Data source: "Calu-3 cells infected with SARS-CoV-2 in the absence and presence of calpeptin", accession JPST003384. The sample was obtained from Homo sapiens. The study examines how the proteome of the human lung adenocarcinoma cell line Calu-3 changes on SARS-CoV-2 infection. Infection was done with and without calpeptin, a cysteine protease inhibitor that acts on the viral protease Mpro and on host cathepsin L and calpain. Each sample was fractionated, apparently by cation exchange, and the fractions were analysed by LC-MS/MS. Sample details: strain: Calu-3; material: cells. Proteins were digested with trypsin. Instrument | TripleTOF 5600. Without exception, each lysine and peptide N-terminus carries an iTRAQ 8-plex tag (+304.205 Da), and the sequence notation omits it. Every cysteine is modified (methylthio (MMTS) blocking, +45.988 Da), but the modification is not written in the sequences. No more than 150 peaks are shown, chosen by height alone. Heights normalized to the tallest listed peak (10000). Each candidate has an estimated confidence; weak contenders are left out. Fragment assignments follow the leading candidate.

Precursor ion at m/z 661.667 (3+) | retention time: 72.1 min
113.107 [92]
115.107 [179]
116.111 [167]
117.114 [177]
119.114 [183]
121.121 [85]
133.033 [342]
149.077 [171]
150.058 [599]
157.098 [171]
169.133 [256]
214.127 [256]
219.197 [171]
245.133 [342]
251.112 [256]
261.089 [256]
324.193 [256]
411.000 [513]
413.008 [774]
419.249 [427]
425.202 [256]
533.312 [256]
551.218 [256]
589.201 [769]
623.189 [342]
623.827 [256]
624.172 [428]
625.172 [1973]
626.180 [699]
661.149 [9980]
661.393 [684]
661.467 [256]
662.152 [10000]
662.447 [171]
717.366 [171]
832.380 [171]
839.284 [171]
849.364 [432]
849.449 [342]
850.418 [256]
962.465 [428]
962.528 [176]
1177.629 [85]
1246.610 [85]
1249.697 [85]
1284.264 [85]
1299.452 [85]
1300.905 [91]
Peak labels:
m/z 150.058: y1 +M
m/z 419.249: b1 +N
m/z 1246.610: b9
m/z 832.380: b5-NH3
m/z 113.107: reporter ion
m/z 115.107: reporter ion
m/z 116.111: reporter ion
m/z 117.114: reporter ion
m/z 119.114: reporter ion
m/z 121.121: reporter ion
Rank 1: NNSNDIVNAIMELTM 60%